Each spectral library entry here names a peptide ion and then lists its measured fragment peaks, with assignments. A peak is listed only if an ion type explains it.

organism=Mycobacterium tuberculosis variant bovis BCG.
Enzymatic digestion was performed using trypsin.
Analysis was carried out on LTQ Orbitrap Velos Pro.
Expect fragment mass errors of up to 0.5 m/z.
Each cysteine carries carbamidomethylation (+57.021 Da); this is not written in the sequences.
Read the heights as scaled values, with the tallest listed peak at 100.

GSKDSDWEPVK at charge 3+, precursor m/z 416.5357
moz:129.17 abundance:4 ion:y1-18
moz:130.17 abundance:5 ion:y1-17
moz:147.19 abundance:6 ion:y1
moz:159.16 abundance:4 ion:immonium W
moz:286.76 abundance:15 ion:b6-18^2
moz:295.81 abundance:27 ion:b6^2
moz:321.16 abundance:12 ion:y5-17^2 or y5-18^2
moz:329.74 abundance:34 ion:y5^2
moz:343.26 abundance:100 ion:y3
moz:379.83 abundance:21 ion:b7-18^2
moz:388.80 abundance:39 ion:b7^2
moz:444.37 abundance:39 ion:b8-18^2
moz:453.34 abundance:56 ion:b8^2
moz:472.26 abundance:38 ion:y4
moz:473.27 abundance:8 ion:y4 iso1
moz:501.83 abundance:4 ion:b9^2
moz:542.37 abundance:8 ion:b10-18^2
moz:551.36 abundance:17 ion:b10^2
moz:552.42 abundance:25 ion:y9^2
moz:590.21 abundance:29 ion:b6
moz:591.23 abundance:7 ion:b6 iso1
moz:658.35 abundance:25 ion:y5
moz:659.34 abundance:10 ion:y5 iso1
moz:758.28 abundance:5 ion:b7-18
moz:776.30 abundance:10 ion:b7
moz:777.29 abundance:6 ion:b7 iso1
Confidence: very high, 99%

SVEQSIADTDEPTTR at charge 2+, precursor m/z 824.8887
moz:474.25 abundance:56 ion:y4
moz:475.33 abundance:5 ion:y4 iso1
moz:531.23 abundance:7 ion:b5
moz:603.27 abundance:28 ion:y5
moz:626.26 abundance:18 ion:b6-18
moz:644.30 abundance:12 ion:b6
moz:658.38 abundance:6 ion:y12-18^2
moz:667.37 abundance:9 ion:y12^2
moz:697.31 abundance:9 ion:b7-18
moz:715.43 abundance:9 ion:b7
moz:718.21 abundance:16 ion:y6
moz:722.94 abundance:9 ion:y13-18^2
moz:731.81 abundance:18 ion:y13^2
moz:916.36 abundance:8 ion:y8-18
moz:931.56 abundance:5 ion:b9
moz:934.39 abundance:54 ion:y8
moz:935.46 abundance:11 ion:y8 iso1
moz:987.43 abundance:12 ion:y9-18
moz:1005.45 abundance:100 ion:y9
moz:1006.45 abundance:27 ion:y9 iso1
moz:1046.38 abundance:9 ion:b10
moz:1118.52 abundance:20 ion:y10
moz:1157.53 abundance:16 ion:b11-18
moz:1175.48 abundance:28 ion:b11
moz:1176.53 abundance:7 ion:b11 iso1
moz:1205.64 abundance:19 ion:y11
Confidence: very high, 99%

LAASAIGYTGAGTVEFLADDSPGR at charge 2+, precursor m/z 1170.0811
moz:416.24 abundance:17 ion:y4
moz:531.34 abundance:28 ion:y5
moz:646.40 abundance:17 ion:y6
moz:717.27 abundance:50 ion:y7
moz:830.40 abundance:64 ion:y8
moz:831.43 abundance:21 ion:y8 iso1
moz:977.54 abundance:67 ion:y9
moz:978.55 abundance:17 ion:y9 iso1
moz:1015.44 abundance:17 ion:b12-18
moz:1106.62 abundance:81 ion:y10
moz:1107.55 abundance:20 ion:y10 iso1
moz:1205.66 abundance:22 ion:y11
moz:1215.77 abundance:20 ion:b14-18
moz:1233.75 abundance:27 ion:b14
moz:1306.67 abundance:27 ion:y12
moz:1345.72 abundance:21 ion:y13-18
moz:1363.71 abundance:89 ion:y13
moz:1364.69 abundance:54 ion:y13 iso1
moz:1434.76 abundance:25 ion:y14
moz:1435.76 abundance:20 ion:y14 iso1
moz:1491.86 abundance:100 ion:y15
moz:1492.85 abundance:86 ion:y15 iso1
moz:1509.80 abundance:22 ion:b16
moz:1592.75 abundance:56 ion:y16
moz:1593.78 abundance:36 ion:y16 iso1
moz:1604.77 abundance:26 ion:b17-18
moz:1755.94 abundance:21 ion:y17
moz:1812.95 abundance:97 ion:y18
moz:1813.94 abundance:52 ion:y18 iso1
Confidence: very high, 99%

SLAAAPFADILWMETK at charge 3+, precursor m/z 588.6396
moz:201.16 abundance:9 ion:b2
moz:248.09 abundance:8 ion:y2
moz:343.22 abundance:10 ion:b4
moz:359.16 abundance:9 ion:y3-18
moz:377.31 abundance:15 ion:y3
moz:404.13 abundance:8 ion:y6^2
moz:414.17 abundance:20 ion:b5
moz:479.25 abundance:24 ion:b10^2
moz:508.24 abundance:29 ion:y4
moz:518.28 abundance:7 ion:y8^2
moz:535.85 abundance:40 ion:b11^2
moz:629.02 abundance:14 ion:b12^2
moz:658.48 abundance:9 ion:b7
moz:676.06 abundance:33 ion:y11^2
moz:694.32 abundance:100 ion:y5
moz:695.31 abundance:26 ion:y5 iso1
moz:711.64 abundance:12 ion:y12^2
moz:729.34 abundance:7 ion:b8
moz:746.71 abundance:10 ion:y13^2
moz:773.53 abundance:20 ion:y14-18^2
moz:782.59 abundance:94 ion:y14^2
moz:807.40 abundance:52 ion:y6
moz:808.37 abundance:16 ion:y6 iso1
moz:809.49 abundance:19 ion:b15^2
moz:844.38 abundance:36 ion:b9
moz:845.43 abundance:16 ion:b9 iso1
moz:957.46 abundance:42 ion:b10
moz:958.47 abundance:15 ion:b10 iso1
moz:1070.52 abundance:14 ion:b11
Confidence: very high, 99%